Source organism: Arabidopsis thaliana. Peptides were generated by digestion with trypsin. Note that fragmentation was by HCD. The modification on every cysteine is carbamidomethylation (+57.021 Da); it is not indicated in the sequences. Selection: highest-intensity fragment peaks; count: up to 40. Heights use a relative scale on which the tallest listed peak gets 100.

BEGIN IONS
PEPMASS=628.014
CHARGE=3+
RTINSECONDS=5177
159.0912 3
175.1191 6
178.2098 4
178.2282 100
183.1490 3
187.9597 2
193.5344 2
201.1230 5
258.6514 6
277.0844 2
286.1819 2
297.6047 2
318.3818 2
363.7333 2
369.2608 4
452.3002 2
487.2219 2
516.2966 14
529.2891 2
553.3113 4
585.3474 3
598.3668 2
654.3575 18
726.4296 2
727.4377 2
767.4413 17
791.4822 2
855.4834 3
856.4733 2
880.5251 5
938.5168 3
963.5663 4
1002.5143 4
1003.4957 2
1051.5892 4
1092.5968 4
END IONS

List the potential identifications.
#1 RVIM[Oxidation]PLEM[Oxidation]ILTSYKR (confident)

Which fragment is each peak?
175.1191 -> y1+; 553.3113 -> y4+; 654.3575 -> y5+; 767.4413 -> y6+; 880.5251 -> y7+; 369.2608 -> b3+; 516.2966 -> b4+; 258.6514 -> b4++; 726.4296 -> b6+; 855.4834 -> b7+; 1002.5143 -> b8+; 963.5663 -> y8-CH4SO+; 452.3002 -> b4-CH4SO+; 791.4822 -> b7-CH4SO+; 938.5168 -> b8-CH4SO+; 487.2219 -> int. M[Oxidation]PLE

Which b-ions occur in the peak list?
b3, b4, b6, b7 and b8.

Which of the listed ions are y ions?
y1, y4, y5, y6 and y7.

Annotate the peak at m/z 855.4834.
m/z 855.4834 = b7+; the first 7 residues (RVIMPLE), charge 1+.